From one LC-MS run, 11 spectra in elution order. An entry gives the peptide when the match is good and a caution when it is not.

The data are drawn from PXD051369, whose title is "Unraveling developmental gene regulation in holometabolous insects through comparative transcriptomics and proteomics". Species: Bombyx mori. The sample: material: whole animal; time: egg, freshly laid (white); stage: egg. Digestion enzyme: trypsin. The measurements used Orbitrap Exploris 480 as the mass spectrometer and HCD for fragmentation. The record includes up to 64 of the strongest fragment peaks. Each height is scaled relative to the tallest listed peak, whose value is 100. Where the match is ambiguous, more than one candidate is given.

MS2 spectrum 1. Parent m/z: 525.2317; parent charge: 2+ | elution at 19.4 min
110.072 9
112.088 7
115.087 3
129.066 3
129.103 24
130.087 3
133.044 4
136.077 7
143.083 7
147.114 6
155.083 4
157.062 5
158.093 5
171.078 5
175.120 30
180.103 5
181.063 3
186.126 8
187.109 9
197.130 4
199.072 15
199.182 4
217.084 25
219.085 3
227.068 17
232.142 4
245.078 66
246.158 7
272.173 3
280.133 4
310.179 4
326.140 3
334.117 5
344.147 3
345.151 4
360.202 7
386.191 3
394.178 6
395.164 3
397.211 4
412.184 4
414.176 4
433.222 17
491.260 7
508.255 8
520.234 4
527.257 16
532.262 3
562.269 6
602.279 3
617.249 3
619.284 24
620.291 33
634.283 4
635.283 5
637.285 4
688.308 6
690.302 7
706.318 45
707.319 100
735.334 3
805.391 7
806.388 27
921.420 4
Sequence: (ac)-SDVSGEGNSR, 80%
Assignments:
112.088	R-NH3 immonium
158.093	y1-NH3
175.120	y1
217.084	a2
227.068	b2-H2O
245.078	b2
326.140	b3-H2O
344.147	b3
345.151	y7-NH3 2+
433.222	y4
562.269	y5
617.249	b6
619.284	y6
688.308	y7-H2O
706.318	y7
805.391	y8

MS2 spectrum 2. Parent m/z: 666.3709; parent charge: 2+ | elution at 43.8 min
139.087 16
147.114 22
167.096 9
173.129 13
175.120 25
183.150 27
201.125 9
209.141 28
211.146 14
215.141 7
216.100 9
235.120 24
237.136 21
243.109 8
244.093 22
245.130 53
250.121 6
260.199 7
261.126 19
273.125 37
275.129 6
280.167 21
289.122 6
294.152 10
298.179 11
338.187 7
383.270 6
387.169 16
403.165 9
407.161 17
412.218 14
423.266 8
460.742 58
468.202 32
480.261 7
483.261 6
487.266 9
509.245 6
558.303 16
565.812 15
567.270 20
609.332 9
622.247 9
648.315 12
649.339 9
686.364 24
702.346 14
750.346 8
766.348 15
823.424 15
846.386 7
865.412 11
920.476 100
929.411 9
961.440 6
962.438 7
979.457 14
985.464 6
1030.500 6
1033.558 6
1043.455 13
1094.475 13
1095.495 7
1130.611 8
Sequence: LSPLPHQASGPAR at M+1, 99%
Protein match: Eukaryotic translation initiation factor 4E transporter-like (A0A8R2QZT8) | Organism: Bombyx mori
Assignments:
173.129	a2
175.120	y1
201.125	b2
216.100	internal-ASG
280.167	b3-H2O
298.179	b3
412.218	y8 2+
460.742	y9 2+
487.266	y5
558.303	y6
565.812	y11 2+
609.332	y12 2+
686.364	y7
823.424	y8
920.476	y9
1033.558	y10
1130.611	y11

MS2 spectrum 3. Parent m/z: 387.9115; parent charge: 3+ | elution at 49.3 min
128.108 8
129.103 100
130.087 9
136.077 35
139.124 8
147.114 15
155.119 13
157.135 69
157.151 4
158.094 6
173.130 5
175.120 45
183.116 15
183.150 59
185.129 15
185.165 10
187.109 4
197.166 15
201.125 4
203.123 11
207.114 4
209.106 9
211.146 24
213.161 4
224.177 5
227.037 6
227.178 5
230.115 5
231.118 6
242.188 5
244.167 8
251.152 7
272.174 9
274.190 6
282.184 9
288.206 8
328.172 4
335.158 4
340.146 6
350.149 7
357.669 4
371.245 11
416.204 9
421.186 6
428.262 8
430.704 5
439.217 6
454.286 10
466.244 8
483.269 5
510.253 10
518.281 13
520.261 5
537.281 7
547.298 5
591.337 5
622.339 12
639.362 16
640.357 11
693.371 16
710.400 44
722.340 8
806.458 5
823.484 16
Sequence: KIPIAQT(-h2o)GPVR, 85%
Precursor mass error: +8.3 ppm | Protein match: Heat shock protein hsp 19.9 (Hsp19.9, Q5R1P7) | Organism: Bombyx mori
Assignments:
158.094	y1-NH3
175.120	y1
224.177	b2-H2O
242.188	b2
274.190	y2
282.184	internal-PIA
371.245	y3
428.262	y4
622.339	y6-NH3
639.362	y6
693.371	y7-NH3
710.400	y7
806.458	y8-NH3
823.484	y8

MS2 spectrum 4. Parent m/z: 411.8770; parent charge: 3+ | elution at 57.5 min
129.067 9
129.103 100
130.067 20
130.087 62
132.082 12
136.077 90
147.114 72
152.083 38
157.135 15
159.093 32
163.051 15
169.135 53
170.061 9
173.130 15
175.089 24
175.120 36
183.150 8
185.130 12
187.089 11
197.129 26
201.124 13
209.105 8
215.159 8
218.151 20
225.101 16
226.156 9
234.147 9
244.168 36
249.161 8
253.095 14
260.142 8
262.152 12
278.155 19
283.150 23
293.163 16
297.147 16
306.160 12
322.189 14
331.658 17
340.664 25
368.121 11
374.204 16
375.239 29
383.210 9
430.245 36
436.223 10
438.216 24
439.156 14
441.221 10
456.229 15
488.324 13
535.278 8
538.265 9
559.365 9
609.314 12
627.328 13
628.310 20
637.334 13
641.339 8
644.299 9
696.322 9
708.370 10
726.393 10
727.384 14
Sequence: (ac)-HLYHSLYMK, 60%
Assignments:
129.103	y1-H2O
130.087	y1-NH3
136.077	Y immonium
147.114	y1
152.083	a1
278.155	y2
293.163	b2
297.147	b4 2+
331.658	b5-H2O 2+
340.664	b5 2+
438.216	b3-H2O
441.221	y3
456.229	b3
641.339	y5

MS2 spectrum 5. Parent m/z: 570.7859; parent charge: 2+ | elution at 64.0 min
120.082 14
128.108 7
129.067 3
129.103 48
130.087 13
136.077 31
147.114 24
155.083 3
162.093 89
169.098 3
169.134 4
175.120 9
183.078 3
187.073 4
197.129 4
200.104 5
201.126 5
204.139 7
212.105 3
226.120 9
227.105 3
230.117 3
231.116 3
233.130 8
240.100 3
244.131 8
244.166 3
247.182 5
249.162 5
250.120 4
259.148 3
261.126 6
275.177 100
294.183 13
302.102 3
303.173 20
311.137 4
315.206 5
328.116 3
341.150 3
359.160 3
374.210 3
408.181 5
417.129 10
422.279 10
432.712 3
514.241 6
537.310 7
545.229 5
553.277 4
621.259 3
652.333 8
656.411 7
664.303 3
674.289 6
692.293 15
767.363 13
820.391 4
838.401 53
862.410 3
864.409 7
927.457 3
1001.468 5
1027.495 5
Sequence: (+26)-IYADDDKFK, 65%
Assignments:
120.082	F immonium
129.103	y1-H2O
130.087	y1-NH3
136.077	Y immonium
147.114	y1
187.073	internal-AD
244.131	internal-DK
275.177	a2
294.183	y2
302.102	internal-ADD
303.173	b2
359.160	internal-DDK
374.210	b3
417.129	internal-ADDD
422.279	y3
537.310	y4
652.333	y5
767.363	y6
820.391	y7-H2O
838.401	y7
1001.468	y8

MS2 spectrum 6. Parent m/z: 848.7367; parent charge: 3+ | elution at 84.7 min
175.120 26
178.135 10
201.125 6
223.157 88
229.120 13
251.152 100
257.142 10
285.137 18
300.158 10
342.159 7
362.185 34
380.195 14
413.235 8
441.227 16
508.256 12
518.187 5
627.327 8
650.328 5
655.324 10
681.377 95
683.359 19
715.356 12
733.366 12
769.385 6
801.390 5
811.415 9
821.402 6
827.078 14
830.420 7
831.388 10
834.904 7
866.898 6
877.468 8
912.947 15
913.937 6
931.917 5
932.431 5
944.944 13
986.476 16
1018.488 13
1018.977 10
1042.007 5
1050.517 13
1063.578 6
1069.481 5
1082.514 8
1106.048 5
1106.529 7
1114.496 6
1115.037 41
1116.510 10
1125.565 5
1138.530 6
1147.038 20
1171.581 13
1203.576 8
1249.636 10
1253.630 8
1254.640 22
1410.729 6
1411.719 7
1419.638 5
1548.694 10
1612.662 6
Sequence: HLEQFGVMGDSATAM(ox)RDPVFYR at M+1, 90%
Assignments:
175.120	y1
223.157	a2
251.152	b2
362.185	b3-H2O
380.195	b3
508.256	b4
627.327	a5
655.324	b5
681.377	y5
715.356	y12 2+
811.415	b7
834.904	y15-CH4SO 2+
866.898	y15 2+
912.947	y17-CH4SO 2+
931.917	b17 2+
944.944	y17 2+
986.476	y18-CH4SO 2+
1018.488	y18 2+
1082.514	y19 2+
1114.496	b10
1115.037	y20-CH4SO 2+
1147.038	y20 2+
1171.581	y21-CH4SO 2+
1203.576	y21 2+
1253.630	y10-H2O
1254.640	y10-H2O isotope

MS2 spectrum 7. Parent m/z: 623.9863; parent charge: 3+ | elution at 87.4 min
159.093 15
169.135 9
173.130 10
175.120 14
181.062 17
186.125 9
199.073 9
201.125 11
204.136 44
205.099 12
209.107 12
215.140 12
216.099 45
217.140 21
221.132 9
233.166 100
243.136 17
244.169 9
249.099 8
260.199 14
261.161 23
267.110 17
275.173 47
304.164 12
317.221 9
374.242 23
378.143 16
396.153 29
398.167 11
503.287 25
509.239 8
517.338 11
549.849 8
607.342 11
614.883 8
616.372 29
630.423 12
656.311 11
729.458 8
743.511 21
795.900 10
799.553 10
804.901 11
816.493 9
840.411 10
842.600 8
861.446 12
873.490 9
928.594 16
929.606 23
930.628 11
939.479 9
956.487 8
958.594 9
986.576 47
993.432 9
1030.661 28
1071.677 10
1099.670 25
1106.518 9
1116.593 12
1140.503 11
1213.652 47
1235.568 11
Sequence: FLEEHPGGADSLLEVAGK at M+1, 99%
Assignments:
173.130	internal-SL-CO
186.125	y2-H2O
201.125	internal-SL
204.136	y2
215.140	internal-LE-CO
233.166	a2
243.136	internal-LE
249.099	internal-EH-H2O
261.161	b2
267.110	internal-EH
275.173	y3
374.242	y4
378.143	internal-EEH-H2O
396.153	internal-EEH
398.167	internal-PGGAD
503.287	y5
509.239	internal-LEEH
616.372	y6
656.311	b5
729.458	y7
795.900	y16-H2O 2+
804.901	y16 2+
816.493	y8
861.446	y17 2+
1116.593	y12
1140.503	b11
1213.652	y13
1235.568	b12-H2O

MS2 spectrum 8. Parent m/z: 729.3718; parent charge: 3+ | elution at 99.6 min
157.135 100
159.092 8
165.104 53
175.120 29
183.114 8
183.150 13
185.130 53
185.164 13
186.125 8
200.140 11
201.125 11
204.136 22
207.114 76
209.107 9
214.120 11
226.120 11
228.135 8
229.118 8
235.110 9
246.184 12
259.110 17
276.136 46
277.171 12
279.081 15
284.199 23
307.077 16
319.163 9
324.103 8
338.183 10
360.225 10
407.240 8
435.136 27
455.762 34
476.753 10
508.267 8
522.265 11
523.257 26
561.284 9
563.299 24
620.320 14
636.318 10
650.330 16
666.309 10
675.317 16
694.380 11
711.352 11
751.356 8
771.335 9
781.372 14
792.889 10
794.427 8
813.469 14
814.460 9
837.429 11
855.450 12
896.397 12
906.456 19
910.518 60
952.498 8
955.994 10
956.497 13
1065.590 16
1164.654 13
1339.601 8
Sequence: FQVNIDVQH(cam)FSPDEINVK, 20%; FQVNIDVQHFSPD(cam)EINVK, 5%
Same sequence; the site is what is uncertain.
Assignments (top candidate):
246.184	y2
259.110	b2-NH3
276.136	b2
360.225	y3
561.284	b9-NH3 2+
792.889	b13 2+
906.456	y15 2+
955.994	y16 2+
956.497	y16 2+ isotope

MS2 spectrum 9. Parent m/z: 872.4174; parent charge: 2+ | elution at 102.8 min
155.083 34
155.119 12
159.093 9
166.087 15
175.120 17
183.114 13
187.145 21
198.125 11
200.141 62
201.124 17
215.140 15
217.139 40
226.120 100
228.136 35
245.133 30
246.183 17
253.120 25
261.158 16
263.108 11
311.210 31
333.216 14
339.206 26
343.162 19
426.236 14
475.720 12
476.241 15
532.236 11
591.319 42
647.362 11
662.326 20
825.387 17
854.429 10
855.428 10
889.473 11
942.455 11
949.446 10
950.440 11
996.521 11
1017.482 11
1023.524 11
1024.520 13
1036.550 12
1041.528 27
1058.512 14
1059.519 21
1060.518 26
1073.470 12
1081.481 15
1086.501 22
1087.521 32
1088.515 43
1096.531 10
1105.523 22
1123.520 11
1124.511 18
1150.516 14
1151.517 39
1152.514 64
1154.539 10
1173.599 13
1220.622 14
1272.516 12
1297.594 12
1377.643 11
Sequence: MILLDAMENETGYDK at M+1, 30%; WRWAGHVARMSDDR at M+1, 5%
The evidence is split between these peptides.
Assignments (top candidate):
217.139	a2
245.133	b2
1272.516	y11

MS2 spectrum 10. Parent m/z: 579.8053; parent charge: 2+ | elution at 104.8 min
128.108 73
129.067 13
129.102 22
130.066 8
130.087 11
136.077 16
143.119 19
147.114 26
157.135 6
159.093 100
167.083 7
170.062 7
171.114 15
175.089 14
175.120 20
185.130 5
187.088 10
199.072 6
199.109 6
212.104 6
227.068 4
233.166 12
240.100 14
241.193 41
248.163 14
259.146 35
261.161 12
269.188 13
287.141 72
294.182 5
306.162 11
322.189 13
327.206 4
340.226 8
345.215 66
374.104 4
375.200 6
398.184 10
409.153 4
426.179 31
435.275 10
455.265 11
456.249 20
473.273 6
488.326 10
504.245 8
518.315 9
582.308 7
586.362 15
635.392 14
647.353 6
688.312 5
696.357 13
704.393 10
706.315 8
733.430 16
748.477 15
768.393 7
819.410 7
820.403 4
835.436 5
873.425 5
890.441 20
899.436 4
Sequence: (pyro)-EQWFLQPTK, 75%
Assignments:
129.102	y1-H2O
130.087	y1-NH3
147.114	y1
159.093	W immonium
212.104	a2
240.100	b2
248.163	y2
327.206	y3-H2O
345.215	y3
398.184	a3
409.153	b3-NH3
426.179	b3
455.265	y4-H2O
456.249	y4-NH3
473.273	y4
586.362	y5
733.430	y6

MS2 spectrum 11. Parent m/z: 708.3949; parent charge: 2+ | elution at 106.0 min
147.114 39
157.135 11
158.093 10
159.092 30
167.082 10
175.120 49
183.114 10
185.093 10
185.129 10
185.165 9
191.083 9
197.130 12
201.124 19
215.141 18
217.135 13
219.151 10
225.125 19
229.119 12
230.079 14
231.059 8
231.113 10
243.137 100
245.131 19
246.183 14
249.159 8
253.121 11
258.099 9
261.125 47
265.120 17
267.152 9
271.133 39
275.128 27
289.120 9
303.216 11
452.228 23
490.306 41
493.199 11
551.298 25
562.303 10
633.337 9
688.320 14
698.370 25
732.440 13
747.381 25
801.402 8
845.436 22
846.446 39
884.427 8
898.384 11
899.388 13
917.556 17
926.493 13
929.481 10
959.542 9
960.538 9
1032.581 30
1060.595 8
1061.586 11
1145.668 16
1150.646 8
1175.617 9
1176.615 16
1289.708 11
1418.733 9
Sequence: (ac)-DLLDGKLEPFVK, 75%
Assignments:
147.114	y1
243.137	a2
246.183	y2
253.121	b2-H2O
271.133	b2
490.306	y4
732.440	y6
917.556	y8
926.493	b8
1032.581	y9
1145.668	y10